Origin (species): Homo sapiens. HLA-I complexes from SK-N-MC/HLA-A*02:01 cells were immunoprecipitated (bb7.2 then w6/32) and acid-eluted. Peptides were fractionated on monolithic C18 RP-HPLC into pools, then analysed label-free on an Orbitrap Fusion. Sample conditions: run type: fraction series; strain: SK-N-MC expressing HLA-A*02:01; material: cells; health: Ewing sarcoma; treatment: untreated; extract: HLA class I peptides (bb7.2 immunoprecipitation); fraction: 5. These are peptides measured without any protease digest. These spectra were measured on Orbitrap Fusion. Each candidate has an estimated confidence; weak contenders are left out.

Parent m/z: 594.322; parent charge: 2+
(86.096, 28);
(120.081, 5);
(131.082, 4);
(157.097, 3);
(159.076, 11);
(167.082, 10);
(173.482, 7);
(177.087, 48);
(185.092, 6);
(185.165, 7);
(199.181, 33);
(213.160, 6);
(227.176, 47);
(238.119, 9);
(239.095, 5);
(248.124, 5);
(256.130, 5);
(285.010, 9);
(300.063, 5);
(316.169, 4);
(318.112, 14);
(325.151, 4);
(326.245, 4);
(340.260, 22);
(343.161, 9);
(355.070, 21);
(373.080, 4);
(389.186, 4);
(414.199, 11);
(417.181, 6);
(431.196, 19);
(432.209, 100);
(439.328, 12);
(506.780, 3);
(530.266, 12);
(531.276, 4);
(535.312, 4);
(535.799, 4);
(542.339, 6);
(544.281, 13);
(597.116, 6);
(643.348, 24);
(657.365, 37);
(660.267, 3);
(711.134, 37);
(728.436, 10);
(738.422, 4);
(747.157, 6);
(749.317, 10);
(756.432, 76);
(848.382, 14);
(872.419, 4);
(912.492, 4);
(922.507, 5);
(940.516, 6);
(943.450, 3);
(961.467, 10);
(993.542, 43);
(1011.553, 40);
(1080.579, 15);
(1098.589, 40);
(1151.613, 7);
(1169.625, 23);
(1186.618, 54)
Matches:
* LLIVCDVPSASA: 0.99
Modifications: none
Chemical formula: C52H90N12O17S
Calculated mass: 1186.6268 Da
Share of listed intensity explained: 73%
Cleavages seen: 9 of 11
Protein match: Dolichyl-diphosphooligosaccharide--protein glycosyltransferase subunit MAGT1 (MAGT1, Q9H0U3)
Species: Homo sapiens
Annotation: immonium L/I = 86.10, int PS-CO = 157.10, y2-H2O = 159.08, int PS-H2O = 167.08, y2 = 177.09, int PS = 185.09, int IV-CO = 185.17, a2 = 199.18, int IV = 213.16, b2 = 227.18, int PSA-H2O = 238.12, y3 = 248.12, int PSA = 256.13, int IVC = 316.17, int VCD = 318.11, int LIV = 326.25, b3 = 340.26, int PSAS = 343.16, y5-H2O = 414.20, int VCDV = 417.18, int IVCD = 431.20, y5 = 432.21, b4 = 439.33, y6 = 531.28, b5 = 542.34, b6 = 657.37, a7 = 728.44, b7-H2O = 738.42, y8 = 749.32, b7 = 756.43, y9 = 848.38, b9-H2O = 922.51, b9 = 940.52, y10-H2O = 943.45, y10 = 961.47, b10-H2O = 993.54, b10 = 1011.55, b11-H2O = 1080.58, b11 = 1098.59